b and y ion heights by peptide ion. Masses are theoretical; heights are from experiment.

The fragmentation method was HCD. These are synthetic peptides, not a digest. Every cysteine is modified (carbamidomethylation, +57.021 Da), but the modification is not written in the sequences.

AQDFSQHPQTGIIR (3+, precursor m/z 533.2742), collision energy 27
200.103	166	b2
288.203	5	y2
315.130	53	b3
392.737	64	y7²⁺
458.309	13	y4
461.267	73	y8²⁺
462.198	3	b4
525.296	21	y9²⁺
559.356	20	y5
568.812	162	y10²⁺
642.346	251	y11²⁺
687.415	12	y6
699.860	999	y12²⁺
763.889	15	y13²⁺
784.468	241	y7
814.348	6	b7
921.526	44	y8
1049.585	2	y9
1136.617	2	y10

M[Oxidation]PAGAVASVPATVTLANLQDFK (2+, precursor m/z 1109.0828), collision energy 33
147.113	50	y1
245.095	305	b2
294.181	130	y2
316.133	262	b3
373.154	142	b4
409.208	93	y3
444.191	430	b5
537.267	114	y4
543.260	407	b6
614.297	251	b7
650.351	140	y5
701.329	137	b8
709.388	27	y13²⁺
764.394	307	y6
800.397	84	b9
835.431	280	y7
948.515	119	y8
1049.563	223	y9
1148.631	81	y10
1249.679	84	y11
1320.716	36	y12
1417.769	999	y13
1516.837	90	y14
1603.869	143	y15
1674.906	154	y16
1773.974	41	y17
1902.033	35	y19

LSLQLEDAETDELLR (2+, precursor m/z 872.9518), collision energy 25
175.119	195	y1
201.123	159	b2
288.203	138	y2
314.207	76	b3
401.287	64	y3
442.266	505	b4
530.330	133	y4
531.259	61	y9²⁺
555.350	179	b5
645.357	134	y5
684.393	163	b6
716.352	290	y12²⁺
746.404	326	y6
772.894	341	y13²⁺
799.420	100	b7
870.457	114	b8
875.447	332	y7
946.484	298	y8
1061.511	641	y9
1100.547	72	b10
1190.554	999	y10
1303.638	720	y11
1431.696	150	y12